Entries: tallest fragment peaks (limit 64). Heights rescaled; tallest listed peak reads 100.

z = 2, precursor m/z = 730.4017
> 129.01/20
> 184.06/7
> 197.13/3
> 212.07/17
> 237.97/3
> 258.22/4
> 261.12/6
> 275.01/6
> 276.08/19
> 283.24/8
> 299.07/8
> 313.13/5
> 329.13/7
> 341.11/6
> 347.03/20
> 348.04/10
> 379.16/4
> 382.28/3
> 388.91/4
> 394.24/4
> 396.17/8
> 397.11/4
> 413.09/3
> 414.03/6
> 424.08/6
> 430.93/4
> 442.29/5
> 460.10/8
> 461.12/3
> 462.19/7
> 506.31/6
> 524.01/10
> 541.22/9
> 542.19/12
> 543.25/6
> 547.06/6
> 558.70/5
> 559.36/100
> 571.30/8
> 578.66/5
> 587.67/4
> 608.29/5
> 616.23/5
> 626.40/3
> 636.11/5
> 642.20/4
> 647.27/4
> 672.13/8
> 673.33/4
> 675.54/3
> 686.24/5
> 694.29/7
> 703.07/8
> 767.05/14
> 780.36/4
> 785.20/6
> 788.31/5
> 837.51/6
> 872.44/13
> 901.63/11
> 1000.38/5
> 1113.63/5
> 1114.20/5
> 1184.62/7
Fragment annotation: y2 at 261.12, y4 at 462.19, y5 at 559.36, y6 at 672.13, y8 at 872.44, y9 at 1000.38, y10 at 1113.63, y11 at 1184.62, b2 at 276.08, b3 at 347.03, b4 at 460.10, b7 at 788.31, b8 at 901.63, y1-H2O at 129.01, y5-H2O at 541.22, y5-NH3 at 542.19, b2-H2O at 258.22, b3-H2O at 329.13, b4-H2O at 442.29, b5-NH3 at 571.30, a6 at 647.27, y5-NH3 M+1 at 543.25
Proposed sequence: M(ox)KALQSLIPNSNK (99%)
PTMs: oxidation on M1
Formula: C62H110N18O20S
Theoretical neutral mass: 1458.7864 Da
Intensity explained: 55%
Bonds covered: 8 of 12

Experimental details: organism=Arabidopsis thaliana. GFP-Trap immunoprecipitation of SPT–sYFP from inflorescence buds, SDS-PAGE, in-gel trypsin digestion; nanoLC-MS/MS on C18 (HSS T3) with Orbitrap Eclipse/Fusion, positive mode, DDA with HCD MS2 in ion trap. Enzymatic digestion was performed using trypsin. Fragmented by HCD. Expect fragment mass errors of up to 0.5 m/z.